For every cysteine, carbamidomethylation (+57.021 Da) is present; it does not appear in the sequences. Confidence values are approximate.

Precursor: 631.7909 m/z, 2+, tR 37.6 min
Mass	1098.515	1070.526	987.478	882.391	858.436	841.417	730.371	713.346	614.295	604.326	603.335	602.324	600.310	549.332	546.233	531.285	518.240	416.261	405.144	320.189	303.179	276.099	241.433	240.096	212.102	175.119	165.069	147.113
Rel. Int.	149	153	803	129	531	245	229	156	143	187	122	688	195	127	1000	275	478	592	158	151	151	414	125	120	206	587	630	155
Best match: M[+15.9949]QEQQADLQR (prob. 0.99)
Molecular formula: C49H83N17O20S
Calculated mass: 1261.5721 Da
Explained intensity: 58%
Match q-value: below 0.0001
Source protein: Dynactin subunit 1 (DCTN1, Q14203)
Species: Homo sapiens
Precursor neutral mass: 1261.567 Da
Order not shown by the fragments: M1-Q2
Annotation: {"175.119": "y1", "212.102": "b2-CH4SO", "276.099": "b2", "303.179": "y2", "405.144": "b3", "416.261": "y3", "531.285": "y4", "602.324": "y5", "713.346": "y6-NH3", "730.371": "y6", "841.417": "y7-NH3", "858.436": "y7", "987.478": "y8", "1098.515": "y9-NH3"}

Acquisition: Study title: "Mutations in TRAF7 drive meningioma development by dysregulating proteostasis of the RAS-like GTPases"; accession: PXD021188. The biological source of the sample is Homo sapiens. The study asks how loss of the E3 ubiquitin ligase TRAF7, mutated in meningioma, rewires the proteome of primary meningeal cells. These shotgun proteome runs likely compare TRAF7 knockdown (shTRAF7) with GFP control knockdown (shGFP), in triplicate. Sample details: material: primary meningeal cells; extract: tryptic digest, total proteome. Proteolysis: trypsin. MS instrument: Q Exactive HF.